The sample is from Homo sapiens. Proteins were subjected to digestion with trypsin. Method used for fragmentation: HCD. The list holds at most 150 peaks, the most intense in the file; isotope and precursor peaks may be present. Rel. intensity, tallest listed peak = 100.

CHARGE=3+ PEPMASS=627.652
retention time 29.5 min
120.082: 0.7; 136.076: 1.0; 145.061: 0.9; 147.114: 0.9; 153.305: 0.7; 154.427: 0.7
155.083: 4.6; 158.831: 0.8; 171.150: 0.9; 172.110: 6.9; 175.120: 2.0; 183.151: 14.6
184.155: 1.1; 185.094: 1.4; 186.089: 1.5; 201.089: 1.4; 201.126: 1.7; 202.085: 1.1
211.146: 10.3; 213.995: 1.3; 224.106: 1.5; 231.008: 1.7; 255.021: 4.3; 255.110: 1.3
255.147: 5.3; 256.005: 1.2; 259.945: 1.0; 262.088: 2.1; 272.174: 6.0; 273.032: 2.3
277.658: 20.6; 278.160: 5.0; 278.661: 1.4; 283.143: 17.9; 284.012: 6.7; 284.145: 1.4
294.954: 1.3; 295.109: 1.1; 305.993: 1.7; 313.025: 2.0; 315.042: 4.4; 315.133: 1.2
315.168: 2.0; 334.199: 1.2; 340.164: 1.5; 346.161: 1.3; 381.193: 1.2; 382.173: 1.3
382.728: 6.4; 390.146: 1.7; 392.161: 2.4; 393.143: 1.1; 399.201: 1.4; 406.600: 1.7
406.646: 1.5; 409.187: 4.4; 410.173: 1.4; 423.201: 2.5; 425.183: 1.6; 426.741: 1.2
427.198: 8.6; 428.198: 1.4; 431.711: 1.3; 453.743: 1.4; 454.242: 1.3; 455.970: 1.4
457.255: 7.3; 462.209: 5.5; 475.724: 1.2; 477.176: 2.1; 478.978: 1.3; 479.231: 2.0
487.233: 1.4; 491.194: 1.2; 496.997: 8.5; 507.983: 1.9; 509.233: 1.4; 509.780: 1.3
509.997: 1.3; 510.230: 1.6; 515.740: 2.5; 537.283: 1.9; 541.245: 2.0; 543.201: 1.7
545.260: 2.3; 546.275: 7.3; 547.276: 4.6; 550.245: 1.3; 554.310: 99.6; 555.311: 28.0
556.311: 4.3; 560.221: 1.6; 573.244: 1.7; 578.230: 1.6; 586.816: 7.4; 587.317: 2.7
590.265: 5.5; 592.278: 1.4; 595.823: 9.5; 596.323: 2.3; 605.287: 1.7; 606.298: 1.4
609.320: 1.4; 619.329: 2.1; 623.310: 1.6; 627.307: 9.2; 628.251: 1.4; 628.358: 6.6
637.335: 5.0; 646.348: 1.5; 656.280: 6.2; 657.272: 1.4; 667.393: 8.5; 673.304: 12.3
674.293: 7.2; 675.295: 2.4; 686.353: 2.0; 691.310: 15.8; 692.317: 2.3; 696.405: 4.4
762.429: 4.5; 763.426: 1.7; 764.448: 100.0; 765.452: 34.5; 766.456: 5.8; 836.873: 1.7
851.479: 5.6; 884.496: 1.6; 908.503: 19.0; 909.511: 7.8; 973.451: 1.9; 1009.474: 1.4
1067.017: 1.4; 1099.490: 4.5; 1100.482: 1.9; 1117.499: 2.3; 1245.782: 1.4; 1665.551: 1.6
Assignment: LSNM[+15.9949]QTPGQGSPLPGQPR (prob. 99%)
Mods: oxidation on M4 | Chemical formula: C78H129N25O27S | Share of listed intensity explained: 75% | Protein match: CHD1 helical C-terminal domain containing protein 1 (CHCT1, Q86WR6) | Residues: 184-201 | Species: Homo sapiens
Labelled peaks:
m/z 175.120: y(1) +R
m/z 272.174: y(2) +P
m/z 457.255: y(4) +GQ
m/z 554.310: y(5) +P
m/z 277.658: y(5)²⁺
m/z 667.393: y(6) +L
m/z 334.199: y(6)²⁺
m/z 764.448: y(7) +P
m/z 382.728: y(7)²⁺
m/z 851.479: y(8) +S
m/z 908.503: y(9) +G
m/z 595.823: y(12)²⁺ +PGQ
m/z 646.348: y(13)²⁺ +T
m/z 201.126: b(2) +LS
m/z 315.168: b(3) +N
m/z 462.209: b(4) +M[+15.9949]
m/z 590.265: b(5) +Q
m/z 691.310: b(6) +T
m/z 973.451: b(9) +PGQ
m/z 1117.499: b(11) +GS
m/z 255.147: y(2)-NH3
m/z 537.283: y(5)-NH3
m/z 509.780: y(10)-H2O²⁺
m/z 586.816: y(12)-H2O²⁺
m/z 637.335: y(13)-H2O²⁺
m/z 573.244: b(5)-NH3
m/z 673.304: b(6)-H2O
m/z 674.293: b(6)-NH3
m/z 1099.490: b(11)-H2O
m/z 145.061: int(GS)
m/z 155.083: int(PG)
m/z 183.151: int(PL-CO)
m/z 185.094: int(SP)
m/z 186.089: int(GQ)
m/z 202.085: int(SN)
m/z 211.146: int(PL)
m/z 262.088: int(NM[+15.9949])
m/z 283.143: int(PGQ)
m/z 340.164: int(PGQG)
m/z 390.146: int(NM[+15.9949]Q)
m/z 427.198: int(PGQGS)
m/z 477.176: int(SNM[+15.9949]Q)
m/z 491.194: int(NM[+15.9949]QT)
m/z 184.155: int(PL-CO)+i
m/z 278.160: y(5)²⁺+i
m/z 278.661: y(5)²⁺+2i
m/z 284.145: int(PGQ)+i
m/z 428.198: int(PGQGS)+i
m/z 555.311: y(5)+i
m/z 556.311: y(5)+2i
m/z 587.317: y(12)-H2O²⁺+i
m/z 596.323: y(12)²⁺+i
m/z 675.295: b(6)-NH3+i
m/z 692.317: b(6)+i
m/z 765.452: y(7)+i
m/z 766.456: y(7)+2i
m/z 909.511: y(9)+i